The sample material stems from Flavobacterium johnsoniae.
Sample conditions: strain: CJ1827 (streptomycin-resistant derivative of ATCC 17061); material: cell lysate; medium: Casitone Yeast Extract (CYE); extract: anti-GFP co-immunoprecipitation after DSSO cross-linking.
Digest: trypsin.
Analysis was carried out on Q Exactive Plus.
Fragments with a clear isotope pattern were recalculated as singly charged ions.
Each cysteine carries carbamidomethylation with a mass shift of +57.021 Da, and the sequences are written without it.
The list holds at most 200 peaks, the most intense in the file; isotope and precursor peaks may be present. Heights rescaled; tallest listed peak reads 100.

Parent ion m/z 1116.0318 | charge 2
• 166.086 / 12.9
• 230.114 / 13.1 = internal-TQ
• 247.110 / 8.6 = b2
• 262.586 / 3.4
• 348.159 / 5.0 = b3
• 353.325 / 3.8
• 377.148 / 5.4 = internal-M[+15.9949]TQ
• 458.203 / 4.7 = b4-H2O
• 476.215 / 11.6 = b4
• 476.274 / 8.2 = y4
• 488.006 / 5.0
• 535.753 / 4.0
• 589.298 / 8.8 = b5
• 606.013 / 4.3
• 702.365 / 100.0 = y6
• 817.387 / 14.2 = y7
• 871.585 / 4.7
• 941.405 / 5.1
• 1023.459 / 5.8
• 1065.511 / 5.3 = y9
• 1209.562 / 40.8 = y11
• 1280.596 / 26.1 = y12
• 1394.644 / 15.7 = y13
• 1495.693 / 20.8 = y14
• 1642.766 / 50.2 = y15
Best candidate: VM[+15.9949]TQIFTNAGSTFDPESELK
Match confidence: near certain, 99%
Lower-ranked matches: none close
Modifications: oxidation on M2 | Molecular formula: C97H151N23O35S | Share of listed intensity explained: 87% | Bonds covered: 12 of 19 | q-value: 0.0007 | Protein match: Subtilase family protein (SAMN05444388_101751, A0A1M5H8U8) | Position in protein: 220-239 | Organism: Flavobacterium johnsoniae | Order not fixed by the main ion series: V1-M2, G10-S11, T12-F13, P15-E16, S17-K20